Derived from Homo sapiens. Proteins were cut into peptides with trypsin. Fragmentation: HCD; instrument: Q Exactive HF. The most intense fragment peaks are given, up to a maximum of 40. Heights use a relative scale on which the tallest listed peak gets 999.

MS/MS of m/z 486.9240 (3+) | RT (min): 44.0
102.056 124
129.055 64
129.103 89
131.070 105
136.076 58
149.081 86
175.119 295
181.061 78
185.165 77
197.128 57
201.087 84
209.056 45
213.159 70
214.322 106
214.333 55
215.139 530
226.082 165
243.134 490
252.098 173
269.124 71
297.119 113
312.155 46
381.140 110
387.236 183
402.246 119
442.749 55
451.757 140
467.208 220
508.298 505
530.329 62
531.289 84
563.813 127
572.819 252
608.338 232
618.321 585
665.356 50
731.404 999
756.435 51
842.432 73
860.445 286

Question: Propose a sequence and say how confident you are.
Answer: ENAELESRILER
Estimated confidence: very high
Other possibilities: none found

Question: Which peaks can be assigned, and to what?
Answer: 175.119 y1, 530.329 y4, 387.236 y6(2+), 451.757 y7(2+), 508.298 y8(2+), 572.819 y9(2+), 608.338 y10(2+), 665.356 y11(2+), 756.435 y6-17, 442.749 y7-18(2+), 563.813 y9-18(2+), 226.082 b2-18, 297.119 b3-18, 102.056 a1
Likely interfering peptide: IEISELNR [z=2] - 243.134 b2, 402.246 y3, 531.289 y4, 618.321 y5, 731.404 y6, 860.445 y7